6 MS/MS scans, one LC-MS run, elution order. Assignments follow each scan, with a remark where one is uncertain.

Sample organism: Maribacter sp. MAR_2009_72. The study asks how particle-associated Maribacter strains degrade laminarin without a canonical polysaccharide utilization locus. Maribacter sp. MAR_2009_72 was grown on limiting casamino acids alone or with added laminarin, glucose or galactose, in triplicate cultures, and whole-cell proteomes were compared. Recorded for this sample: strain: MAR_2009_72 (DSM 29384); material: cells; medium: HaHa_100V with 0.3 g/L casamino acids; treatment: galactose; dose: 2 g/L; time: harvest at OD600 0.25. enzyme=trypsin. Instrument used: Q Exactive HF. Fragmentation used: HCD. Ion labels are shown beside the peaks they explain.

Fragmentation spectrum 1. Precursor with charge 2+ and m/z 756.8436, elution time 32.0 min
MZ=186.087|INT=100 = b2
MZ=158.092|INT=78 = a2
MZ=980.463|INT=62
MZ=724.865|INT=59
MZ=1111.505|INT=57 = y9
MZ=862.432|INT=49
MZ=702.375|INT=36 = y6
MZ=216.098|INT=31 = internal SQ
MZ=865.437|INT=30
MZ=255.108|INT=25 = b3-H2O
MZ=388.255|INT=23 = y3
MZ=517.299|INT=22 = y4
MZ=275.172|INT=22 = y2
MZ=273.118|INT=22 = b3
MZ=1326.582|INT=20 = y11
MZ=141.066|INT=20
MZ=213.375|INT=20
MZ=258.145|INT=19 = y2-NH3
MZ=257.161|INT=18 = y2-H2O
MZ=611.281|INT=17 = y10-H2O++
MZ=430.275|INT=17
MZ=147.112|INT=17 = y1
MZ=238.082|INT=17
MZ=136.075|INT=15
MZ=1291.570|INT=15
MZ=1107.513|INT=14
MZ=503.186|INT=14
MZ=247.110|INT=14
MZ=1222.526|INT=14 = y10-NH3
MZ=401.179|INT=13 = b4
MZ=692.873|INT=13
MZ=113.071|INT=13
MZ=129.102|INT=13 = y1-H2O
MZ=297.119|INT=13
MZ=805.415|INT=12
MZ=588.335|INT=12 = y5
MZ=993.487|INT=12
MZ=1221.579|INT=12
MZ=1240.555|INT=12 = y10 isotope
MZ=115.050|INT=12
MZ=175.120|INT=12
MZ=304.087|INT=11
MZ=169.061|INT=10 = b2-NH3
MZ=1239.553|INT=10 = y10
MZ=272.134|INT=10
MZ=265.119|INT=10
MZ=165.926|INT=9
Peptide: NASQM[+15.9949]DFNAEIQK at M+1
How sure: 99%
Runners-up: n/a
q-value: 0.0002 | Residues whose order the peaks leave open: N1-A2, M5-F7

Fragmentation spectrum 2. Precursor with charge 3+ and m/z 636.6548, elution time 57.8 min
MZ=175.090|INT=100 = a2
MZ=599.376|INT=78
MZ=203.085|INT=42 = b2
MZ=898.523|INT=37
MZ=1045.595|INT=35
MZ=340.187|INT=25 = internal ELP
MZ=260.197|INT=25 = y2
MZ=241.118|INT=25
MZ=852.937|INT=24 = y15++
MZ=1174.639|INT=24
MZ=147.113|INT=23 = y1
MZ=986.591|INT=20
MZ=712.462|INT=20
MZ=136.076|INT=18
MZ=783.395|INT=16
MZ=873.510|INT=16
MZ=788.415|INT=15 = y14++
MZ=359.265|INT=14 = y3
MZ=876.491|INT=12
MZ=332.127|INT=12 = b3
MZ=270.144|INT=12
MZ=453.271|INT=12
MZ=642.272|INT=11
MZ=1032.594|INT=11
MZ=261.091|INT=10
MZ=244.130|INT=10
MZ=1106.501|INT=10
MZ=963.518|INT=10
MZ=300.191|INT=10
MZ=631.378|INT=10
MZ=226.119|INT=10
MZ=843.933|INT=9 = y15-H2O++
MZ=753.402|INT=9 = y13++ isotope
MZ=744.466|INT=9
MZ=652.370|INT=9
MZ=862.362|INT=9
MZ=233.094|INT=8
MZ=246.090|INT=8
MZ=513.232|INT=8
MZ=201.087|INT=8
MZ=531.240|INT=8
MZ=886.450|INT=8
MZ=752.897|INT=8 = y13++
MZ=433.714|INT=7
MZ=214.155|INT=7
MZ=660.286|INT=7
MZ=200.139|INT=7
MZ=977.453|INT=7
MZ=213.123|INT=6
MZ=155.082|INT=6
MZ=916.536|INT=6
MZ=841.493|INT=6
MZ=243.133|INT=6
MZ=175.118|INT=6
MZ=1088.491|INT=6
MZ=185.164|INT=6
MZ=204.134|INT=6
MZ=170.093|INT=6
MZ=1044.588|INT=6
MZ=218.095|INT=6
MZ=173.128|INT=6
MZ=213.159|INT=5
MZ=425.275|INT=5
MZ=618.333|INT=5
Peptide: AMEASEKEFGELPEVLK at M+1
How sure: 85%
Runners-up: n/a
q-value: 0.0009 | Residues whose order the peaks leave open: A1-M2, S5-E14

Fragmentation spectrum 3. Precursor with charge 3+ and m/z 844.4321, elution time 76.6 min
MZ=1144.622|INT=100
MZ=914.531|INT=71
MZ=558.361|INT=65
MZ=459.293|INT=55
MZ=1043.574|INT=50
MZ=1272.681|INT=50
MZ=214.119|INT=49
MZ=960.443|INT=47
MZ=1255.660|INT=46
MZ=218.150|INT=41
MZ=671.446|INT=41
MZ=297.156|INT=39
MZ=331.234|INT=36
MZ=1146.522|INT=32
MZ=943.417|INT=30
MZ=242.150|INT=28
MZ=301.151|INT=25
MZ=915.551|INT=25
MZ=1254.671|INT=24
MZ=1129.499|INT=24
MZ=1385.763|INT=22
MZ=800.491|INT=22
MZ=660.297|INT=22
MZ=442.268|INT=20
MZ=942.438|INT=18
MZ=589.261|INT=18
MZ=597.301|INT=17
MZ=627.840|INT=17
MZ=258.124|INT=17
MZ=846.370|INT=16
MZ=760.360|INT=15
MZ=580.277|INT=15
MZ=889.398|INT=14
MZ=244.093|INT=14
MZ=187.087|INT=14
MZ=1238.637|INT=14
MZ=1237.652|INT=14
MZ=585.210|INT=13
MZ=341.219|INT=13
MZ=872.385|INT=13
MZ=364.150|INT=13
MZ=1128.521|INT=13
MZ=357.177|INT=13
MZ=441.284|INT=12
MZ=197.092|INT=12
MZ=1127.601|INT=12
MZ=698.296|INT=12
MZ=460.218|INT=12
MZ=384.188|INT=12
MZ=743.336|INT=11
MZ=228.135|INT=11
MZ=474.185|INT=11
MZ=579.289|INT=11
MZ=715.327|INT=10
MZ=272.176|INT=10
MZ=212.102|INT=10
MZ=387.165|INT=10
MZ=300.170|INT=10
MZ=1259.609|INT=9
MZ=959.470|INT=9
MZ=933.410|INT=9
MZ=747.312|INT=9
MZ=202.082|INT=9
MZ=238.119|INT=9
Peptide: unknown

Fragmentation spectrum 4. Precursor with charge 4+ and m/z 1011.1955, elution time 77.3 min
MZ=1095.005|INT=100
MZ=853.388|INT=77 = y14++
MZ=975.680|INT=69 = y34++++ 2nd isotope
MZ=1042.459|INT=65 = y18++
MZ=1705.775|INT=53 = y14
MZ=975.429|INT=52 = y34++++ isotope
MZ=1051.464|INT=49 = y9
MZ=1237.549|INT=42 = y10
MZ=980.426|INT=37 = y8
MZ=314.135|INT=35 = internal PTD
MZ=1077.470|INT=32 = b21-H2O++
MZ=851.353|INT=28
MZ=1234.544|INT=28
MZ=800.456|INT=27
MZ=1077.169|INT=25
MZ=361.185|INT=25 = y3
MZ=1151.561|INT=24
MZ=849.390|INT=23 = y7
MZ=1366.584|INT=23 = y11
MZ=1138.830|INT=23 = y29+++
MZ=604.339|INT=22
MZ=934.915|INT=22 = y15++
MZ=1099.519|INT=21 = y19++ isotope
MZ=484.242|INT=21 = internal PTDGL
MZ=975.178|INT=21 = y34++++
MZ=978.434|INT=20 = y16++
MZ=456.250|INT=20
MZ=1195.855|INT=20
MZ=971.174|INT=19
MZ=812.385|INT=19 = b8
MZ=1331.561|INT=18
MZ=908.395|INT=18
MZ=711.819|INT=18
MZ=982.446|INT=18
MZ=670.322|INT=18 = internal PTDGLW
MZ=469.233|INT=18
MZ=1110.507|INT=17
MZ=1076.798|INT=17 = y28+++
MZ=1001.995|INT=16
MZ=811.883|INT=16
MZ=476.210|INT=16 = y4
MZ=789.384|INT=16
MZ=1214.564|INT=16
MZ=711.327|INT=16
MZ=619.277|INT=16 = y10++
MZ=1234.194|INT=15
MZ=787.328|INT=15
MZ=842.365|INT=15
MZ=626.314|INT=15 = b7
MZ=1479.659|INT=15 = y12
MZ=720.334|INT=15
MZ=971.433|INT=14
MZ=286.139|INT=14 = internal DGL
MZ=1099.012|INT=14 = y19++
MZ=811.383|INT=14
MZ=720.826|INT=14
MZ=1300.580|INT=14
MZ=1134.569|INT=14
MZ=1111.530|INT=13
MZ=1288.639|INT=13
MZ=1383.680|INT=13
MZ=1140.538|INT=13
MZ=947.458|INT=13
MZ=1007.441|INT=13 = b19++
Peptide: AAPTDGLWGDN[+0.9840]RTDEDQIGASYPELEWAMNMKDEGR at M+2
How sure: 70%
Runners-up: AAPTDGLWGDNRTDEDQ[+0.9840]IGASYPELEWAMNMKDEGR at M+2 (15%)

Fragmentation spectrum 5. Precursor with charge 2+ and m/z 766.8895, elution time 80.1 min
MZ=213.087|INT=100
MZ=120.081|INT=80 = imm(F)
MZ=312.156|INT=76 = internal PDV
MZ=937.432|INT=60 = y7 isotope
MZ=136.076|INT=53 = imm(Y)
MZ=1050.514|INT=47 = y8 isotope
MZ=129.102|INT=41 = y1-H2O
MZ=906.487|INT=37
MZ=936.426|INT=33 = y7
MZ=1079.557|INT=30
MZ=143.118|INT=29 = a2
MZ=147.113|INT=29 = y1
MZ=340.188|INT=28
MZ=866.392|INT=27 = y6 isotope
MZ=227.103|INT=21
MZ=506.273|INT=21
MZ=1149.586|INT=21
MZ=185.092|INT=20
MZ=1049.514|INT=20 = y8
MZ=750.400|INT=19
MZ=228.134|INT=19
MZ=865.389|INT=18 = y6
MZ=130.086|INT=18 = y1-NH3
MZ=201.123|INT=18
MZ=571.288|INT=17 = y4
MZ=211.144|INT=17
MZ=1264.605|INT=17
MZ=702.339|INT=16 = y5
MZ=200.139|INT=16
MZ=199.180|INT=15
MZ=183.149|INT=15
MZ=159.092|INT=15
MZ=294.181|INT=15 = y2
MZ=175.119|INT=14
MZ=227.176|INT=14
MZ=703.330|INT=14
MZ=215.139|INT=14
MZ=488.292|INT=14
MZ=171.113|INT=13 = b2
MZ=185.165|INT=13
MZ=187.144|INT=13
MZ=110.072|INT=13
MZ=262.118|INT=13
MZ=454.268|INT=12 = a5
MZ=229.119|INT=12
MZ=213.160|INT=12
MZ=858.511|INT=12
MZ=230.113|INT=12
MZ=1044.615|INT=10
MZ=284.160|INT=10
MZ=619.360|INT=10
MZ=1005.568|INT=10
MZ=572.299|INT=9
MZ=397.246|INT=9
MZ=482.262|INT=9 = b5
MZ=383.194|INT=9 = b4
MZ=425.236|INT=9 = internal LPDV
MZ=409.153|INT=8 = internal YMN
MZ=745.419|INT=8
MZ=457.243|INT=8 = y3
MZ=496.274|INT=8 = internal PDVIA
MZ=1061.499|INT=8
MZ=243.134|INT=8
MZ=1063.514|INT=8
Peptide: GLPDVIAYMNYFK at M+2
How sure: 99%
Runners-up: n/a
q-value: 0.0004 | Residues whose order the peaks leave open: G1-L2, P3-D4

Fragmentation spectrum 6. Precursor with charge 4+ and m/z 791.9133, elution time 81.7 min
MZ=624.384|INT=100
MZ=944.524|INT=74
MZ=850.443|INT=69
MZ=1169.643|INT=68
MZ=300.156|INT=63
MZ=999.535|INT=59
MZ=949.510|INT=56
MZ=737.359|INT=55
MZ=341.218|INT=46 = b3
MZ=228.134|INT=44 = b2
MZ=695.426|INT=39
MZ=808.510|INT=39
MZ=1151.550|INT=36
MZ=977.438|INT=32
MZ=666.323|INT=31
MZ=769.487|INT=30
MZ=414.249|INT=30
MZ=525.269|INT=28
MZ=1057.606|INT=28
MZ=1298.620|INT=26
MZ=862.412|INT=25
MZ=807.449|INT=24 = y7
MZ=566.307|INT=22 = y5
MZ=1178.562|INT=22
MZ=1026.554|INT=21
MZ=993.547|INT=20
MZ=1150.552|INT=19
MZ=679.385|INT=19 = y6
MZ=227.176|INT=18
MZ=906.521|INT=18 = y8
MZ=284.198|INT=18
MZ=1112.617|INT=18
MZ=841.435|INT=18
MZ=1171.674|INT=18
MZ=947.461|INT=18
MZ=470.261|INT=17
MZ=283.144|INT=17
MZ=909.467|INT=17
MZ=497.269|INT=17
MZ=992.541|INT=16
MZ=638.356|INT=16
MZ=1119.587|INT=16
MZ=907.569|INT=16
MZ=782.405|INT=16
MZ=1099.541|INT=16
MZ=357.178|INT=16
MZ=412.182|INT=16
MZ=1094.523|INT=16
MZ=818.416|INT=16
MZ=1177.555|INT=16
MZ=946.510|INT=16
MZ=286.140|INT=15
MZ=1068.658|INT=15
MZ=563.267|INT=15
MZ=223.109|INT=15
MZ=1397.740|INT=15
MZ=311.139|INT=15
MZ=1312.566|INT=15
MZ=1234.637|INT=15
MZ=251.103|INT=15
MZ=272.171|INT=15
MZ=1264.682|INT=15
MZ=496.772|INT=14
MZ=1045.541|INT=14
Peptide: NLIVAGNFNMTNVHELFDNLVQLGQHPK at M+2
How sure: 35%
Runners-up: NLIVAGNFNMTN[+0.9840]VHELFDNLVQLGQHPK at M+1 (15%); NLIVAGNFNMTNVHELFDN[+0.9840]LVQLGQHPK at M+1 (10%)
Deamidation and a 13C precursor both add about 1 Da.